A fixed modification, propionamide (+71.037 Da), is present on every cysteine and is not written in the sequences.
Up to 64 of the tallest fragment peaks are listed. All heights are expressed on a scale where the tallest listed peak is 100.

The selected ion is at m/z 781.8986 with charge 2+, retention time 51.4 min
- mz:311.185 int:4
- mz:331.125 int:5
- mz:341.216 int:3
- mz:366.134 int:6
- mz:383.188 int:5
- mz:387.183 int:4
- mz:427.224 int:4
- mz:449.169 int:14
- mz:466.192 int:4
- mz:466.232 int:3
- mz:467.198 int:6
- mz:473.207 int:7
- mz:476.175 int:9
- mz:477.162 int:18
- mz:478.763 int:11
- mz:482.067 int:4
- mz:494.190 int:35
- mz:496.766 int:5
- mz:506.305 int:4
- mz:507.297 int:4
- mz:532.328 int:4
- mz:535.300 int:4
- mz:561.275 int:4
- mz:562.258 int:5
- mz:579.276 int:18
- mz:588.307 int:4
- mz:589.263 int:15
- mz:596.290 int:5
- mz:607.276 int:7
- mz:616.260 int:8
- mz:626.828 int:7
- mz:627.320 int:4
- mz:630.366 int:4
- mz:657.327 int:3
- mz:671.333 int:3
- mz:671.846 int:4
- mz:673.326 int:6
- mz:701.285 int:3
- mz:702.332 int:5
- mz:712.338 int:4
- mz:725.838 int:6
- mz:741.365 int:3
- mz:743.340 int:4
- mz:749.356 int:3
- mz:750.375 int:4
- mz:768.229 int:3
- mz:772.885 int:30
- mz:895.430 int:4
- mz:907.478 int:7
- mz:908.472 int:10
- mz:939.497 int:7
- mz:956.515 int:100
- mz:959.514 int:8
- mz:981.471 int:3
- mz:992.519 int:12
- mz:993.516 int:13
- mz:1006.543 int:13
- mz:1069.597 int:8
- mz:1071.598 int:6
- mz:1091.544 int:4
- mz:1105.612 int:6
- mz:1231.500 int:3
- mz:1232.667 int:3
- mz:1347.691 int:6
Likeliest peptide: QSDYIPTQQDVLR
How sure: high, 85%
Molecular formula: C67H107N19O24
Theoretical neutral mass: 1561.7736 Da
Mass error: +5.8 ppm
Explained intensity: 53%
Bonds covered: 5 of 12
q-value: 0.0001
Organism: Homo sapiens
Measured neutral mass: 1561.783 Da
Peptide ends: one end was not made by the enzyme
Fragment assignments:
- b3, 331.125
- a4, 466.192
- b4-18, 476.175
- b4-17, 477.162
- y8(2+), 478.763
- b4, 494.190
- y9(2+), 535.300
- a5, 579.276
- b5-18, 589.263
- b5, 607.276
- y5, 630.366
- precursor-18(2+), 772.885
- y8-17, 939.497
- y8, 956.515
- y9, 1069.597
- y10, 1232.667
- y11, 1347.691

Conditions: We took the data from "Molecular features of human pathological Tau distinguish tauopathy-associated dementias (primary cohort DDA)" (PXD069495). Sample organism: Homo sapiens. Recorded for this sample: material: cerebral cortex; clinical group: Alzheimer disease; extract: sarkosyl-insoluble fraction. The enzyme used for digestion was trypsin. Which instrument? timsTOF Pro.